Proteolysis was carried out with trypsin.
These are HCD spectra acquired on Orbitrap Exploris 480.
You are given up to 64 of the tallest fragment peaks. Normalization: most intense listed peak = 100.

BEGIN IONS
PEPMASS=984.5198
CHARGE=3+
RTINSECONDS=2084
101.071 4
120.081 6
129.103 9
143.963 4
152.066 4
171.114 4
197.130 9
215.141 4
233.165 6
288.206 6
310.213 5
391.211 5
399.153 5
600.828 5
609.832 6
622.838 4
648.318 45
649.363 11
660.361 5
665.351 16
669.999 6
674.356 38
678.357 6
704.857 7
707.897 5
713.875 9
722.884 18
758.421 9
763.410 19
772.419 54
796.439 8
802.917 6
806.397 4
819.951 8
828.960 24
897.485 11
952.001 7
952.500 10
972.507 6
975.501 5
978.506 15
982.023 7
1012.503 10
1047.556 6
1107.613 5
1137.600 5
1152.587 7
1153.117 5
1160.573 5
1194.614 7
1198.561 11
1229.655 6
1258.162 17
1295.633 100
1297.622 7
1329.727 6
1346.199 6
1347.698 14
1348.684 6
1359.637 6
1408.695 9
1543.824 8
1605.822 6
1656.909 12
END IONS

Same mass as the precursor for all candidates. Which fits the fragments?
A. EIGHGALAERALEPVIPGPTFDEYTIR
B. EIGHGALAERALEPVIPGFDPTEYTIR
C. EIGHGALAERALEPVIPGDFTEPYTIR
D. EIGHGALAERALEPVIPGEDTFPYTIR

Option D. Matches among the b and y ions: 19 for A, 19 for B, 20 for C and 23 for D.

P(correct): 99%
Peak identities:
ion	m/z
Imm-F	120.081
internal IG	171.114
internal PV	197.130
a2	215.141
y2	288.206
internal PVI	310.213
internal PGED	399.153
b12-H2O^2+	600.828
b12^2+	609.832
y11^2+	648.318
y5	649.363
b13-H2O^2+	665.351
b13^2+	674.356
b7	678.357
y12^2+	704.857
b14-H2O^2+	713.875
b14^2+	722.884
b15-H2O^2+	763.410
b15^2+	772.419
y6	796.439
y14^2+	802.917
b16-H2O^2+	819.951
b16^2+	828.960
y7	897.485
precursor-H2O^3+	978.506
y8	1012.503
y20^2+	1137.600
y10	1198.561
y22^2+	1229.655
y23^2+	1258.162
y11	1295.633
y25-H2O^2+	1346.199
b13	1347.698
y12	1408.695
b15	1543.824
b16	1656.909